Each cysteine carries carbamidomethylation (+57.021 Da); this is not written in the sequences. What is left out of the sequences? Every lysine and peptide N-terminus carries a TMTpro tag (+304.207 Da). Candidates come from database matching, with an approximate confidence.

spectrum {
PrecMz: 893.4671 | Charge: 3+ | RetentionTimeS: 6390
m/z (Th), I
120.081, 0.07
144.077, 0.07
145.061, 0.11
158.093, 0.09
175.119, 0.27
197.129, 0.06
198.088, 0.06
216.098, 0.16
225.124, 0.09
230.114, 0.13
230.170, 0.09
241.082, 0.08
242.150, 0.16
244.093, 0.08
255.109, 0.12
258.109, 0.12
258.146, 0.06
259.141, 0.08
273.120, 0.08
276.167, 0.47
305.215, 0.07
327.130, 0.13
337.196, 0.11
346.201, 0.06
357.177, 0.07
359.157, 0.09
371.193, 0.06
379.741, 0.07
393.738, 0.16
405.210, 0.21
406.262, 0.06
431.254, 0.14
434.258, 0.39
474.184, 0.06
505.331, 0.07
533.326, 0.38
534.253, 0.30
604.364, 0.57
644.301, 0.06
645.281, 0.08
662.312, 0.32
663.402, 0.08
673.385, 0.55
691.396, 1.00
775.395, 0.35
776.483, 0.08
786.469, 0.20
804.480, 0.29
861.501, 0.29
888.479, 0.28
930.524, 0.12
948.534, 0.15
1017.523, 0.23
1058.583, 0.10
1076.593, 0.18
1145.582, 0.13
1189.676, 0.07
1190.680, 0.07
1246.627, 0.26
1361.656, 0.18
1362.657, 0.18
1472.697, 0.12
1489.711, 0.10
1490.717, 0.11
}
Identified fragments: 175.119 [y(1) +R] | 276.167 [y(2) +T] | 405.210 [y(3) +E] | 534.253 [y(4) +E] | 662.312 [y(5) +Q] | 775.395 [y(6) +L] | 888.479 [y(7) +L] | 1017.523 [y(8) +E] | 1145.582 [y(9) +Q] | 1246.627 [y(10) +T] | 1361.656 [y(11) +D] | 1489.711 [y(12) +Q] | 434.258 [b(1) +E] | 533.326 [b(2) +V] | 604.364 [b(3) +A] | 691.396 [b(4) +S] | 804.480 [b(5) +L] | 861.501 [b(6) +G] | 948.534 [b(7) +S] | 1076.593 [b(8) +Q] | 1189.676 [b(9) +L] | 158.093 [y(1)-NH3] | 259.141 [y(2)-NH3] | 644.301 [y(5)-H2O] | 645.281 [y(5)-NH3] | 1472.697 [y(12)-NH3] | 673.385 [b(4)-H2O] | 786.469 [b(5)-H2O] | 930.524 [b(7)-H2O] | 1058.583 [b(8)-H2O] | 406.262 [a(1)] | 505.331 [a(2)] | 663.402 [a(4)] | 776.483 [a(5)] | 145.061 [internal GS] | 198.088 [internal SQ-H2O] | 216.098 [internal SQ] | 230.114 [internal TQ] | 242.150 [internal QL] | 244.093 [internal QD] | 255.109 [internal GSQ-H2O] | 258.109 [internal QE] | 258.146 [internal VAS] | 273.120 [internal GSQ] | 357.177 [internal LQD] | 359.157 [internal TQE] | 371.193 [internal QEL] | 474.184 [internal DTQE] | 305.215 [tag ion] | 1190.680 [b(9) isotope] | 1362.657 [y(11) isotope] | 1490.717 [y(12) isotope]
Best candidate: EVASLGSQLQDTQELLQEETR
Conf.: 0.99
Monoisotopic mass: 2677.3731 Da | Mass error: +2.4 ppm | Intensity explained: 90% | Backbone bonds with an ion: 20 of 20 | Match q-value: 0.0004 | Protein match: Myosin heavy chain 11 (Myh11, A0A8I5ZNN9) | Protein positions: 1316-1336 | Organism: Rattus norvegicus | Neutral mass: 2677.379 Da | Order not shown by the fragments: none

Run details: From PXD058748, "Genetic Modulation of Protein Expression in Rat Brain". The sample comes from Rattus norvegicus. The sample: material: whole brain. The proteins were cleaved with trypsin. The spectra come from Orbitrap Fusion, and fragmentation was by HCD.